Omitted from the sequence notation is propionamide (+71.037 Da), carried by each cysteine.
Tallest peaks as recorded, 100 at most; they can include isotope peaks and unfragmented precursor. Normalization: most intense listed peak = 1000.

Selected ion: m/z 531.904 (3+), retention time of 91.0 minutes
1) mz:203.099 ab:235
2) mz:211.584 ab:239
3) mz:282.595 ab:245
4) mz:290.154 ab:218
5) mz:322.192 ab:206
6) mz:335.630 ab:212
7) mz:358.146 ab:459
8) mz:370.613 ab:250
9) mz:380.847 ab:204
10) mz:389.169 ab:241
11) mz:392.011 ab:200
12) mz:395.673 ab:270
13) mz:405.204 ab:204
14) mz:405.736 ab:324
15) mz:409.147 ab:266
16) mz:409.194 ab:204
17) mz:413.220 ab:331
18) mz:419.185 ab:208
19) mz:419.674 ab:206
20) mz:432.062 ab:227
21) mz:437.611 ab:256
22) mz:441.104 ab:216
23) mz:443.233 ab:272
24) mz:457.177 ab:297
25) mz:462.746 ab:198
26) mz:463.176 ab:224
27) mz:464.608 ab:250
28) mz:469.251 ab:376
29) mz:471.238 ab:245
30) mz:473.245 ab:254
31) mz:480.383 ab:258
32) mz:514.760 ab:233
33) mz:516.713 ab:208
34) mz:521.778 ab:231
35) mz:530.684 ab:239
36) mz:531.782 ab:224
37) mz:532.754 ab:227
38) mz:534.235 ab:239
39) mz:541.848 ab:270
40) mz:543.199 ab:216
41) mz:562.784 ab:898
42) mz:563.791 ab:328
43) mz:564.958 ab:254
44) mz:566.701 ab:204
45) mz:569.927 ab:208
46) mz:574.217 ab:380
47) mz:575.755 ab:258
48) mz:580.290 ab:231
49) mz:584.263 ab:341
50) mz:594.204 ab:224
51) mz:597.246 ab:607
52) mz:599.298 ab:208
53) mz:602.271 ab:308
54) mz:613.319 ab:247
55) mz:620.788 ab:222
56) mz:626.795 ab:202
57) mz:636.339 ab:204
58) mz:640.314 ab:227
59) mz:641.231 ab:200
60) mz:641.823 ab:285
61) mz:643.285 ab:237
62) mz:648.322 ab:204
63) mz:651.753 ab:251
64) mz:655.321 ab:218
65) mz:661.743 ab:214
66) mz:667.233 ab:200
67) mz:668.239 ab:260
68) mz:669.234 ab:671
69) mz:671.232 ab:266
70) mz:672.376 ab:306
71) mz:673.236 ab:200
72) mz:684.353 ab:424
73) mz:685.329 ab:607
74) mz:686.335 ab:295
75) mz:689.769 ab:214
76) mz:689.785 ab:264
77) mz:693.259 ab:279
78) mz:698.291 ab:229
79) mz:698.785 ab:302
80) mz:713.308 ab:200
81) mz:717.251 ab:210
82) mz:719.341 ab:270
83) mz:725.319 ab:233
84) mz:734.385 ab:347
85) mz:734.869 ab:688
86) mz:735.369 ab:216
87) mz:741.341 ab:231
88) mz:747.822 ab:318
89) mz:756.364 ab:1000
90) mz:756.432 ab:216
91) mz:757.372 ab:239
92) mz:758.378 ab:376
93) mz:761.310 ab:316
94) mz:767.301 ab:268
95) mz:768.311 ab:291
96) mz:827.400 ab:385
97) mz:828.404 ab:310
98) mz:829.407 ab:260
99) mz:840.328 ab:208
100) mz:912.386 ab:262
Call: VVIGMDVAASEFFR with an iron(III) ion in place of three protons (+52.911 Da); the site is not settled [90%]
Assignments:
756.364 y6
685.329 y5
827.400 y7
469.251 y3
747.822 y13^2
828.404 y7 isotope
686.335 y5 isotope
767.301 b7
668.239 b6
829.407 y7 2nd isotope
757.372 y6 isotope
580.290 y4-H2O
698.291 y12^2
689.769 y12-NH3^2
322.192 y2
405.204 y7-H2O^2

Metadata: The sample comes from Homo sapiens. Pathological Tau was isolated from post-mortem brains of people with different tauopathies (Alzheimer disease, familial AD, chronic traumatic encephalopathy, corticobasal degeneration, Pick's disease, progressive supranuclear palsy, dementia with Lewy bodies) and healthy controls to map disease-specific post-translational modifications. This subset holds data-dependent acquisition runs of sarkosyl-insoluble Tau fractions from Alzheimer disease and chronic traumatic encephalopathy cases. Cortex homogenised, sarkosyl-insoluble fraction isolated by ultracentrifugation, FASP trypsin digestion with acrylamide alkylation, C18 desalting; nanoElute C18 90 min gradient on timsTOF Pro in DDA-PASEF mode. Conditions of this sample: material: cerebral cortex; clinical group: chronic traumatic encephalopathy; extract: sarkosyl-insoluble fraction. Cleavage enzyme: trypsin. Spectrometer: timsTOF Pro.